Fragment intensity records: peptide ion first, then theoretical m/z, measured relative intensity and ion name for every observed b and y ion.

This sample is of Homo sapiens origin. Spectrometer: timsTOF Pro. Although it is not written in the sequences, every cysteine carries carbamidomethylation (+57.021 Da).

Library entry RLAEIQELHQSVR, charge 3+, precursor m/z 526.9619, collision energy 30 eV
```
Ion at 953.541, int. 26 <b8+>
Ion at 868.464, int. 30 <y7+>
Ion at 840.457, int. 34 <b7+>
Ion at 739.421, int. 31 <y6+>
Ion at 711.415, int. 23 <b6+>
Ion at 653.349, int. 34 <b11++>
Ion at 626.337, int. 37 <y5+>
Ion at 583.356, int. 25 <b5+>
Ion at 555.307, int. 37 <y9++>
Ion at 489.278, int. 41 <y4+>
Ion at 470.272, int. 100 <b4+>
Ion at 434.735, int. 6 <y7++>
Ion at 420.732, int. 31 <b7++>
Ion at 361.219, int. 40 <y3+>
Ion at 341.230, int. 30 <b3+>
Ion at 313.672, int. 24 <y5++>
Ion at 274.187, int. 16 <y2+>
```

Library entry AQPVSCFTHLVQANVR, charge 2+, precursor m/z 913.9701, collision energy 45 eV
```
Ion at 1627.837, int. 8 <y14+>
Ion at 1439.710, int. 16 <b13+>
Ion at 1431.716, int. 16 <y12+>
Ion at 1344.684, int. 39 <y11+>
Ion at 1240.614, int. 15 <b11+>
Ion at 1184.653, int. 19 <y10+>
Ion at 1141.546, int. 28 <b10+>
Ion at 1037.585, int. 19 <y9+>
Ion at 1028.462, int. 14 <b9+>
Ion at 936.537, int. 70 <y8+>
Ion at 891.403, int. 17 <b8+>
Ion at 799.478, int. 74 <y7+>
Ion at 790.355, int. 15 <b7+>
Ion at 686.394, int. 68 <y6+>
Ion at 643.287, int. 25 <b6+>
Ion at 587.326, int. 100 <y5+>
Ion at 483.256, int. 27 <b5+>
Ion at 459.267, int. 34 <y4+>
Ion at 396.224, int. 17 <b4+>
Ion at 297.156, int. 45 <b3+>
Ion at 274.187, int. 62 <y2+>
Ion at 200.103, int. 46 <b2+>
```

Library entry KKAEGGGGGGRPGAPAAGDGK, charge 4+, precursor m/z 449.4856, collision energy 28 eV
```
Ion at 1053.544, int. 16 <y12+>
Ion at 799.406, int. 15 <b10+>
Ion at 743.368, int. 20 <y9+>
Ion at 686.347, int. 17 <y8+>
Ion at 685.363, int. 15 <b8+>
Ion at 674.858, int. 15 <b16++>
Ion at 641.318, int. 19 <y16++>
Ion at 639.339, int. 18 <b15++>
Ion at 628.341, int. 4 <b7+>
Ion at 615.310, int. 44 <y7+>
Ion at 612.808, int. 36 <y15++>
Ion at 590.813, int. 100 <b14++>
Ion at 584.297, int. 49 <y14++>
Ion at 571.320, int. 26 <b6+>
Ion at 555.786, int. 21 <y13++>
Ion at 555.294, int. 60 <b13++>
Ion at 527.275, int. 50 <y12++>
Ion at 526.783, int. 46 <b12++>
Ion at 518.257, int. 40 <y6+>
Ion at 514.298, int. 4 <b5+>
Ion at 478.257, int. 21 <b11++>
Ion at 457.277, int. 30 <b4+>
Ion at 447.220, int. 47 <y5+>
Ion at 376.183, int. 41 <y4+>
Ion at 343.185, int. 8 <b8++>
Ion at 319.161, int. 70 <y3+>
Ion at 308.158, int. 33 <y7++>
Ion at 257.197, int. 25 <b2+>
```

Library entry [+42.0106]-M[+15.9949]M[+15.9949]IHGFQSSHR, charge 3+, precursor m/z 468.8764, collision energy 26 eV
```
Ion at 1068.533, int. 7 <y9+>
Ion at 1006.412, int. 10 <b8+>
Ion at 955.449, int. 6 <y8+>
Ion at 818.390, int. 14 <y7+>
Ion at 791.321, int. 27 <b6+>
Ion at 761.369, int. 5 <y6+>
Ion at 644.253, int. 16 <b5+>
Ion at 614.300, int. 49 <y5+>
Ion at 608.288, int. 17 <y10++>
Ion at 587.232, int. 10 <b4+>
Ion at 534.770, int. 13 <y9++>
Ion at 486.242, int. 100 <y4+>
Ion at 478.228, int. 28 <y8++>
Ion at 409.699, int. 19 <y7++>
Ion at 399.210, int. 37 <y3+>
Ion at 381.188, int. 16 <y6++>
Ion at 337.089, int. 14 <b2+>
Ion at 312.178, int. 9 <y2+>
```

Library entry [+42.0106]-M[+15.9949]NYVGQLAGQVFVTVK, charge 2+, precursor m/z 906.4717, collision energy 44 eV
```
Ion at 1345.784, int. 60 <y13+>
Ion at 1246.715, int. 65 <y12+>
Ion at 1189.694, int. 29 <y11+>
Ion at 1061.635, int. 22 <y10+>
Ion at 948.551, int. 42 <y9+>
Ion at 935.429, int. 17 <b8+>
Ion at 877.514, int. 38 <y8+>
Ion at 864.392, int. 62 <b7+>
Ion at 820.493, int. 41 <y7+>
Ion at 751.308, int. 61 <b6+>
Ion at 692.434, int. 36 <y6+>
Ion at 623.249, int. 30 <b5+>
Ion at 593.366, int. 88 <y5+>
Ion at 566.228, int. 88 <b4+>
Ion at 467.159, int. 95 <b3+>
Ion at 446.297, int. 42 <y4+>
Ion at 347.229, int. 100 <y3+>
Ion at 304.096, int. 80 <b2+>
Ion at 246.181, int. 36 <y2+>
```

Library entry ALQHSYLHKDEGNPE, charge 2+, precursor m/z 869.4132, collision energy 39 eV
```
Ion at 1493.713, int. 82 <b13+>
Ion at 1038.485, int. 64 <y9+>
Ion at 950.484, int. 49 <b8+>
Ion at 925.401, int. 61 <y8+>
Ion at 813.425, int. 34 <b7+>
Ion at 788.342, int. 83 <y7+>
Ion at 700.341, int. 13 <b6+>
Ion at 537.278, int. 82 <b5+>
Ion at 450.246, int. 53 <b4+>
Ion at 416.178, int. 100 <y4+>
Ion at 359.156, int. 51 <y3+>
Ion at 245.113, int. 79 <y2+>
```

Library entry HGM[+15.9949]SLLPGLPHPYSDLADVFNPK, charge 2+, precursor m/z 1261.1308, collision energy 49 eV
```
Ion at 1253.646, int. 34 <b12+>
Ion at 1156.593, int. 16 <b11+>
Ion at 903.493, int. 63 <y8+>
Ion at 790.409, int. 61 <y7+>
Ion at 655.323, int. 100 <b6+>
Ion at 604.345, int. 69 <y5+>
Ion at 542.239, int. 63 <b5+>
Ion at 505.277, int. 88 <y4+>
Ion at 358.208, int. 73 <y3+>
Ion at 244.166, int. 55 <y2+>
```